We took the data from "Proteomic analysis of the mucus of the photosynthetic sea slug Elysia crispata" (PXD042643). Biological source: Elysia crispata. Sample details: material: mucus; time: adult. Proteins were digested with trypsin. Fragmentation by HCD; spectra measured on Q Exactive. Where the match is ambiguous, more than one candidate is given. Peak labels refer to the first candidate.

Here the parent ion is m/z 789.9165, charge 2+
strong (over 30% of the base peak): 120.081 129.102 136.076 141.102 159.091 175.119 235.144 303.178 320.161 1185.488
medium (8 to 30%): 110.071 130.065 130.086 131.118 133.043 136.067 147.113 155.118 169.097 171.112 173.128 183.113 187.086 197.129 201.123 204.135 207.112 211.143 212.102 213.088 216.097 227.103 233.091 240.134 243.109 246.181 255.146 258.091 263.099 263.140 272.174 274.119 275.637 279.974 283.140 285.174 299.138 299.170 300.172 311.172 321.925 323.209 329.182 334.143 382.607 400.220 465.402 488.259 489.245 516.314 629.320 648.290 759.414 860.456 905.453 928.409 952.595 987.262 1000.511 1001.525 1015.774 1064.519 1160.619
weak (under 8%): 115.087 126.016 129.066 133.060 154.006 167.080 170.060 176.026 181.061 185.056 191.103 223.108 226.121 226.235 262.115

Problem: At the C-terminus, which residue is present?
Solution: Lysine, i.e. K.

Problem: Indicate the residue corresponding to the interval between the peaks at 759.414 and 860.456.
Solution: Delta = 101.042; match: threonine (T) (residue mass 101.048).

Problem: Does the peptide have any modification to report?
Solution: No reportable modification.

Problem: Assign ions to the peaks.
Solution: 129.102 [y1-H2O], 130.086 [y1-NH3], 136.076 [imm Y], 147.113 [y1], 159.091 [imm W], 235.144 [a2], 263.140 [b2], 320.161 [b3], 400.220 [int VSNV], 488.259 [b5-H2O], 516.314 [y4], 759.414 [y6], 860.456 [y7], 1160.619 [y10]

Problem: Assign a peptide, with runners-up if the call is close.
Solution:
  YVGVSNVTGWQLQK - high, 99%

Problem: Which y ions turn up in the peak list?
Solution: y1, y4, y6, y7 and y10.